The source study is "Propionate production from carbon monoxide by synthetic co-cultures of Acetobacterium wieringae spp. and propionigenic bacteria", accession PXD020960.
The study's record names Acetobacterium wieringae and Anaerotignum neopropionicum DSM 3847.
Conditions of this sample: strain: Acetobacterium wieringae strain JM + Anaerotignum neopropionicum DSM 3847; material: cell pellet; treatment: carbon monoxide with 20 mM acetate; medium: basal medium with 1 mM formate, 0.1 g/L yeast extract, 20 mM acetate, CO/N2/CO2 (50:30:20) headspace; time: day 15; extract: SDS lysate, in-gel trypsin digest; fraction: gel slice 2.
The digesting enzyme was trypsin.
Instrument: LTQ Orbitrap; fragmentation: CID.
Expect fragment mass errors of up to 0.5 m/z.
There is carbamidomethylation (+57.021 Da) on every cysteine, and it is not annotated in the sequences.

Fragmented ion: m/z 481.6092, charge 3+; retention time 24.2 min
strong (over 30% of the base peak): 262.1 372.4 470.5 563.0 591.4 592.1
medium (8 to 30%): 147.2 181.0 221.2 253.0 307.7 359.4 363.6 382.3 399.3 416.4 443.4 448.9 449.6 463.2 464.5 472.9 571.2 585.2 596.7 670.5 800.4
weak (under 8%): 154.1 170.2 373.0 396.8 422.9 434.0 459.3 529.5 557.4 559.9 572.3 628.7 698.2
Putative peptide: NM[Oxidation]GPAGVTAVIIRK [99%]
Mods: oxidation on M2
Calculated monoisotopic mass: 1441.8075 Da
Explained intensity: 43%
Bond coverage: 8 of 13
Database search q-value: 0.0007
Assigned peaks: 591.4 y12++; 563.0 y11++; 262.1 b2; 448.9 b10-H2O++; 571.2 b12++; 399.3 y3-NH3 or b9-H2O++; 416.4 y3; 147.2 y1; 373.0 b8++; 459.3 a5; 628.7 y5; 529.5 y4